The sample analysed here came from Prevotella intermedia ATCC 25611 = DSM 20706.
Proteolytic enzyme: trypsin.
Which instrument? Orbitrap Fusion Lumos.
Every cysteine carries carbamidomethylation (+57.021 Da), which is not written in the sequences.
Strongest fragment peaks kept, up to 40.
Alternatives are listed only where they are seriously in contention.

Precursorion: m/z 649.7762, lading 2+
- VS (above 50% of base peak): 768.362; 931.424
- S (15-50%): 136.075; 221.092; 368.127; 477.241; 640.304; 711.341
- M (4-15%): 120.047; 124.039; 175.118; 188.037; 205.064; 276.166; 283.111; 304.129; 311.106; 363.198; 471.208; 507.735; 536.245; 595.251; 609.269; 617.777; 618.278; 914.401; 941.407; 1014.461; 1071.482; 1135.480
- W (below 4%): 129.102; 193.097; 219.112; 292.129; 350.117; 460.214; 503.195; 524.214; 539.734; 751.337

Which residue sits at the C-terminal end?
Arginine, R.

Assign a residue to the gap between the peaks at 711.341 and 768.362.
The gap comes to 57.021. The residue that fits is glycine (G), residue mass 57.021.

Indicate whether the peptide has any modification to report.
Yes, it has oxidation on M3.

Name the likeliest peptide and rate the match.
YGM[+15.9949]YGAYNSTR
Probability correct: 99%

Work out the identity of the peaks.
- y7, 768.36
- y8, 931.42
- immonium Y, 136.08
- b3, 368.13
- y5, 640.30
- y6, 711.34
- b2, 221.09
- y4, 477.24
- parent-CH4SO²⁺ M+1, 618.28
- parent-CH4SO²⁺, 617.78
- y10-CH4SO, 1071.48
- b3-CH4SO, 304.13
- int(M[+15.9949]Y-CO), 283.11
- int(GM[+15.9949]), 205.06
- y3, 363.20
- y10, 1135.48
- y1, 175.12
- y9-CH4SO²⁺, 507.74
- b6-CH4SO, 595.25
- int(M[+15.9949]Y), 311.11
- y9-CH4SO, 1014.46
- y8-NH3, 914.40
- y2, 276.17
- b5-CH4SO, 524.21
- y7-NH3, 751.34
- int(YGA), 292.13
- y9²⁺, 539.73
- a2, 193.10
- y4-NH3, 460.21
- b3-H2O, 350.12

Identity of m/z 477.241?
Peak at m/z 477.241, assigned y4: the last 4 residues (NSTR), charge 1+.

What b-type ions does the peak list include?
b2 and b3.

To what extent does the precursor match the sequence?
Error in ppm: -1.5 (calculated m/z 649.7771).

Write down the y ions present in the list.
y1, y2, y3, y4, y5, y6, y7, y8, y9 and y10.